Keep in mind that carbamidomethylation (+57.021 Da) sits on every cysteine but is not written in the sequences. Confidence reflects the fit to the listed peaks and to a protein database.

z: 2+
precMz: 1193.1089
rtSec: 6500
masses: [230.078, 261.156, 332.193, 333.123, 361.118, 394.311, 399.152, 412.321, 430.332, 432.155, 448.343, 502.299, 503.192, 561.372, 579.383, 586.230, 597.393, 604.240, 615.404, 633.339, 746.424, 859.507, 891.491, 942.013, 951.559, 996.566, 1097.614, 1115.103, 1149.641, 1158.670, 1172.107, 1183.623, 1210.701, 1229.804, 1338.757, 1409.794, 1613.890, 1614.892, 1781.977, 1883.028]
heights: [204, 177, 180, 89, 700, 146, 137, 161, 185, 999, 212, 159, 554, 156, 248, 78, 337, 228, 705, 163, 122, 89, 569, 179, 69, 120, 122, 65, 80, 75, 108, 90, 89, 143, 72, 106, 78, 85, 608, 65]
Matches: {"[Carbamyl]-GEMAATPAGFAQLTHLLMGLAGGK": "99%"}
Mods: carbamylation on the N-terminus
Molecular formula: C104H169N29O31S2
Error: +2.2 ppm
Share of listed intensity explained: 67%
Bonds covered: 17 of 23
Protein: Protein deacetylase HDAC6 (HDAC6, Q9UBN7)
Taxon: Homo sapiens
Order not shown by the fragments: G1-E2, P7-A8, G9-F10, G19-L20, G22-K24
Fragment annotation: 230.08 [b2], 261.16 [y3], 332.19 [y4], 333.12 [a3], 361.12 [b3], 432.16 [b4], 502.30 [y6], 503.19 [b5], 586.23 [b6-H2O], 604.24 [b6], 633.34 [y7], 746.42 [y8], 859.51 [y9], 891.49 [y18++], 942.01 [y19++], 996.57 [y10], 1097.61 [y11], 1210.70 [y12], 1338.76 [y13], 1409.79 [y14], 1613.89 [y16], 1614.89 [y16 M+1], 1781.98 [y18], 1883.03 [y19]

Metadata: The sample was taken from Homo sapiens. Experimental condition: material: bladder tissue; method: LC-MS/MS, Q Exactive HF. The digesting enzyme was trypsin. Acquired with HCD fragmentation.